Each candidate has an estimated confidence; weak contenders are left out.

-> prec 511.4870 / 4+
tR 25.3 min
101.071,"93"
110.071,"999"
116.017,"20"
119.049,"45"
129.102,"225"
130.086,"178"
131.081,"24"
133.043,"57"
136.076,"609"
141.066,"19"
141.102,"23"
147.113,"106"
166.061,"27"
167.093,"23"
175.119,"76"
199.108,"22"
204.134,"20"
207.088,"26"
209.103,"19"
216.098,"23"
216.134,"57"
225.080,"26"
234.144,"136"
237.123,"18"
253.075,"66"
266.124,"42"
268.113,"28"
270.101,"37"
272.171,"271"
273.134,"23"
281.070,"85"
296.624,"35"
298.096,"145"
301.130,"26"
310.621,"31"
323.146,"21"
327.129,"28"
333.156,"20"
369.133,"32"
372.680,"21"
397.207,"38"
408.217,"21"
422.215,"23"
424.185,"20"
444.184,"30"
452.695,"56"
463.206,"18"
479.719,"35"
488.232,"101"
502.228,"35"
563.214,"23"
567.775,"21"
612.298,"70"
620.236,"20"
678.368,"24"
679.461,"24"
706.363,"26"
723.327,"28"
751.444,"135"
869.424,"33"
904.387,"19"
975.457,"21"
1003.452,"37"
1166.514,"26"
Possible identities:
  C(+57.02)HAGH(+57.02)LNGVYHQGGTYSK (confidence 0.70)
Precursor neutral mass: 2041.919 Da
Peak labels: 101.071 (imm. Q); 110.071 (imm. H); 129.102 (y_1-H2O); 130.086 (y_1-NH3); 133.043 (a_1); 136.076 (imm. Y); 147.113 (y_1); 199.108 (y_3^2); 209.103 (internal HA); 216.098 (internal GGT); 216.134 (y_2-H2O); 234.144 (y_2); 266.124 (internal HQ); 270.101 (a_2); 273.134 (internal YH-CO); 298.096 (b_2); 301.130 (internal YH); 310.621 (b_5^2); 323.146 (internal AGH(+57.02)); 369.133 (b_3); 397.207 (y_3); 422.215 (internal H(+57.02)LN); 424.185 (b_7^2); 444.184 (b_8-NH3^2); 452.695 (b_8^2); 502.228 (b_9^2); 612.298 (y_6); 620.236 (b_5); 723.327 (y_7-NH3); 904.387 (b_8); 975.457 (a_9); 1003.452 (b_9); 1166.514 (b_10)

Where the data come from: Sample origin: Mus musculus. Sample details: strain: CD1; material: plasma; extract: heparin-bound fraction; health: normal pancreas. enzyme=trypsin. These spectra were measured on Q Exactive.